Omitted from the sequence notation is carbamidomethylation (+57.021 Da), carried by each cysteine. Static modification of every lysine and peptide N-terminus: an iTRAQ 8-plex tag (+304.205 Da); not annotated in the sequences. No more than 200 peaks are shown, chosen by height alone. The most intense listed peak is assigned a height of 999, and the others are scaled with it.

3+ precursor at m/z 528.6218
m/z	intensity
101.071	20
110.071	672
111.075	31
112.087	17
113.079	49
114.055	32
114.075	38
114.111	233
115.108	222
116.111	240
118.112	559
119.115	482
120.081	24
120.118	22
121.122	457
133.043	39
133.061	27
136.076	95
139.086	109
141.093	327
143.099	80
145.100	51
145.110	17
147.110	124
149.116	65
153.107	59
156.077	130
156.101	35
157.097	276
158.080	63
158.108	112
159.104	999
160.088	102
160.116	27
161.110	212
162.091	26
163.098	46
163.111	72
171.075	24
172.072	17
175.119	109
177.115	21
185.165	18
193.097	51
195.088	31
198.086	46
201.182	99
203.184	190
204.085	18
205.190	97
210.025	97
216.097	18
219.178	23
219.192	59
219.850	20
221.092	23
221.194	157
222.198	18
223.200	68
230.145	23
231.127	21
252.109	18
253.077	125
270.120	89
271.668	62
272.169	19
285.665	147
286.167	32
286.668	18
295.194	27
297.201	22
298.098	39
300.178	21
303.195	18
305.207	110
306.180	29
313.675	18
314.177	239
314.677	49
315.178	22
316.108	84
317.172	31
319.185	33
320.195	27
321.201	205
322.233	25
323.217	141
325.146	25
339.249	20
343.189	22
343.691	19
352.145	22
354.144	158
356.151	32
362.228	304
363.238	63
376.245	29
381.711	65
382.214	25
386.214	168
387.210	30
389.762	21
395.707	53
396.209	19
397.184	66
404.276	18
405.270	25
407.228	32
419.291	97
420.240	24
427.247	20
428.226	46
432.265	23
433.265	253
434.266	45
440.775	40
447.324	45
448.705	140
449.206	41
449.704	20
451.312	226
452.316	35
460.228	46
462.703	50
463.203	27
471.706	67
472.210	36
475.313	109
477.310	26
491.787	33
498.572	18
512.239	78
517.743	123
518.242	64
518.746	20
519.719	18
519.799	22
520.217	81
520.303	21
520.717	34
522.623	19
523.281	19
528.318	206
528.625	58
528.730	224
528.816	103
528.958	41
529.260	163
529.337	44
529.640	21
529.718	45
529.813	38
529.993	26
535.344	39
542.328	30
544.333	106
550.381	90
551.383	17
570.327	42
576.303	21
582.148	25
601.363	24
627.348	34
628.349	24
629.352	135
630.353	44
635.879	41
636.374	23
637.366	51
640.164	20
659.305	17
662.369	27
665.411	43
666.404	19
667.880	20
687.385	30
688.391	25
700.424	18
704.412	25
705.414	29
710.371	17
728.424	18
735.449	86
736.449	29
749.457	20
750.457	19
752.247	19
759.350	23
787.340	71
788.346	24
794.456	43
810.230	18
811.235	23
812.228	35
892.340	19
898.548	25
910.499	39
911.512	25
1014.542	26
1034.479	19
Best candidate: QHGYEDVK, secure, 99%
PTMs: only the fixed ones; Molecular formula: C56[13C]14H110N18[15N]2O21; Calculated mass: 1582.8565 Da; Mass error: -8.1 ppm; Explained intensity: 34%; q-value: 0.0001; Neutral mass: 1582.844 Da; Stretches of unproven order: none
Fragment ions: 110.07 is Imm-H, 118.11 is reporter, 119.12 is reporter, 121.12 is reporter, 433.27 is b1, 116.11 is reporter, 314.18 is b3++, 114.11 is reporter, 451.31 is y1, 115.11 is reporter, 285.67 is b2++, 517.74 is b6++, 305.21 is cleaved tag, 136.08 is Imm-Y, 550.38 is y2, 518.24 is b6++ isotope, 528.63 is prec+++, 395.71 is b4++, 314.68 is b3++ isotope, 460.23 is b5++, 434.27 is b1 isotope, 665.41 is y3, 794.46 is y4, 570.33 is b2, 528.96 is prec+++ isotope, 452.32 is y1 isotope, 627.35 is b3, 286.17 is b2++ isotope, 111.08 is Imm-H isotope, 542.33 is a2, 1014.54 is y6, 405.27 is a1, 628.35 is b3 isotope, 120.12 is reporter, 315.18 is b3++ 2nd isotope, 576.30 is y7++, 101.07 is Imm-Q, 518.75 is b6++ 2nd isotope, 522.62 is prec-H2O+++, 396.21 is b4++ isotope, 1034.48 is b6, 286.67 is b2++ 2nd isotope, 551.38 is y2 isotope

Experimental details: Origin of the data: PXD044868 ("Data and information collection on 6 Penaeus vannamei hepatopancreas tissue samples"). This one is from Penaeus vannamei. Sample details: material: hepatopancreas; treatment: white spot syndrome virus infection; time: 12 h post infection. The protein sample was treated with trypsin for digestion. The spectra were recorded on Q Exactive HF.